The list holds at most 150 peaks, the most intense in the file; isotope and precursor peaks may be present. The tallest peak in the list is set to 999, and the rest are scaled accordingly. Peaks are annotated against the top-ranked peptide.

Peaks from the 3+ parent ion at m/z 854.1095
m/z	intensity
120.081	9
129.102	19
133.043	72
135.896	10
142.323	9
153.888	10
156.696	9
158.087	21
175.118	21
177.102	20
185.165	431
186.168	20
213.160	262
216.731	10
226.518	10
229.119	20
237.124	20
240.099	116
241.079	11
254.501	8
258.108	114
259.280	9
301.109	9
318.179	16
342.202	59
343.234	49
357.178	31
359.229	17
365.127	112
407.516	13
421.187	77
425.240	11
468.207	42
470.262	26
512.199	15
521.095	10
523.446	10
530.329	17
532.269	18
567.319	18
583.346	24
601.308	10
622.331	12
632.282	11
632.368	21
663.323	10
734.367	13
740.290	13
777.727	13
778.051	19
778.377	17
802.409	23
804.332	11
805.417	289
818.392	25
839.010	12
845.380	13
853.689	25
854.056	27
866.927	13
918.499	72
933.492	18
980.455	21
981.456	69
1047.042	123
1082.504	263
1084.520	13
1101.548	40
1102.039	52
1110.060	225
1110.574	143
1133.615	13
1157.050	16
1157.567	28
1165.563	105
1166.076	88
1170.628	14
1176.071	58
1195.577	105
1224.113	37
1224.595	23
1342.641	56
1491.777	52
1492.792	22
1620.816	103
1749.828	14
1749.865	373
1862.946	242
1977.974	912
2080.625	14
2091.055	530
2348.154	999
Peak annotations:
175.118: y1+
185.165: a2+
186.168: a2+ iso1
213.160: b2+
229.119: int VE
240.099: int EQ-H2O
258.108: int EQ
342.202: b3+
357.178: int VEQ
470.262: b4+
567.319: y9++
583.346: b5+
802.409: y13-NH3++
805.417: y6+
866.927: y14-NH3++
918.499: y7+
1101.548: y18-NH3++
1110.060: y18++
1133.615: y9+
1165.563: y19-H2O++
1224.113: y20++
1491.777: y12+
1492.792: y12+ iso1
1620.816: y13+
1749.865: y14+
1862.946: y15+
1977.974: y16+
2091.055: y17+
2348.154: y19+
Matches:
1) LVEQLDIEETEQSKLPQYLER, 99%
Modifications: none
Chemical formula: C112H182N28O40
Backbone bonds with an ion: 13 of 20
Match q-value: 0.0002
From protein: Small ribosomal subunit protein mS27 (MRPS27, Q92552)
Position in protein: 313-333
Taxon: Homo sapiens
Neutral mass: 2559.307 Da

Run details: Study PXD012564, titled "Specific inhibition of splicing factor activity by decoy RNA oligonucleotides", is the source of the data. Sample: Homo sapiens. The sample: strain: HEK293; material: nuclear extract; extract: biotinylated RNA oligonucleotide pull-down. The enzyme used for digestion was trypsin. MS used: Q Exactive. Note that fragments of known charge are reported as if singly charged.